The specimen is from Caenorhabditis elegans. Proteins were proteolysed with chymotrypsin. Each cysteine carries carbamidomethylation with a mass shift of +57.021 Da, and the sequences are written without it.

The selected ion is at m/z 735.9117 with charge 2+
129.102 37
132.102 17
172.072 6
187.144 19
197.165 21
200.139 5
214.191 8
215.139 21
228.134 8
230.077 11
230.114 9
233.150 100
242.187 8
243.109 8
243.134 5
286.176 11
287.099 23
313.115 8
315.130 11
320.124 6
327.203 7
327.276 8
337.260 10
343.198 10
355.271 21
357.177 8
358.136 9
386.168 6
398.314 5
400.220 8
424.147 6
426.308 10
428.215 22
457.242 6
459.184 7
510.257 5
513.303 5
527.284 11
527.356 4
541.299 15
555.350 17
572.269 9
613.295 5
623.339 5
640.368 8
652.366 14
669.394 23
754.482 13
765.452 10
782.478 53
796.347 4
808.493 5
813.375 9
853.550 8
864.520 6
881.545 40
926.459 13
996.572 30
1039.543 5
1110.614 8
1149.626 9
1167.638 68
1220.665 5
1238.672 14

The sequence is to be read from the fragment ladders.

The 2+ precursor at m/z 735.9117 corresponds to a neutral mass of 1469.809 Da.

The b-ion series, read from the N-terminus, with a start of 1.007 (one proton):
b2 242.187: +241.180 = possibly K + L/I
b3 355.271: +113.084 = L/I
b4 426.308: +71.037 = A
b5 555.350: +129.042 = E
b6 669.394: +114.044 = N
b7 782.478: +113.084 = L/I
b8 881.545: +99.067 = V
b9 996.572: +115.027 = D
b10 1110.614: +114.042 = N
b11 1167.638: +57.024 = G
b12 1238.672: +71.034 = A
Gap between the last b ion and the whole peptide (MH+, less water): 214.13 = possibly L/I + T

From these steps alone: <241.180>LAENLVDNGA<214.13>. Each L may be isoleucine.

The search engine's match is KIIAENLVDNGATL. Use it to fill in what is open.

241.180 = KI (calculated 241.179)
214.13 = TL (calculated 214.132)
Peptide mass: 1469.809 Da (calculated).

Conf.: confident
Fragment assignments: {"y1": 132.10, "int NG": 172.07, "int NL-CO": 200.14, "a2": 214.19, "y2-H2O": 215.14, "int NL": 228.13, "int DN": 230.08, "int GAT": 230.11, "y2": 233.15, "b2": 242.19, "int NGA": 243.11, "y3-H2O": 286.18, "int DNG": 287.10, "int AEN": 315.13, "int NLV": 327.20, "a3": 327.28, "b3-H2O": 337.26, "y4-H2O": 343.20, "b3": 355.27, "int ENL": 357.18, "int DNGA": 358.14, "int VDNG": 386.17, "a4": 398.31, "b4": 426.31, "int IAEN": 428.22, "y5-H2O": 457.24, "a5": 527.36, "b5": 555.35, "y6-H2O": 572.27, "b6-NH3": 652.37, "b6": 669.39, "a7": 754.48, "b7-NH3": 765.45, "b7": 782.48, "a8": 853.55, "b8-NH3": 864.52, "b8": 881.55, "b9": 996.57, "b10": 1110.61, "b11-H2O": 1149.63, "b11": 1167.64, "b12-H2O": 1220.67, "b12": 1238.67}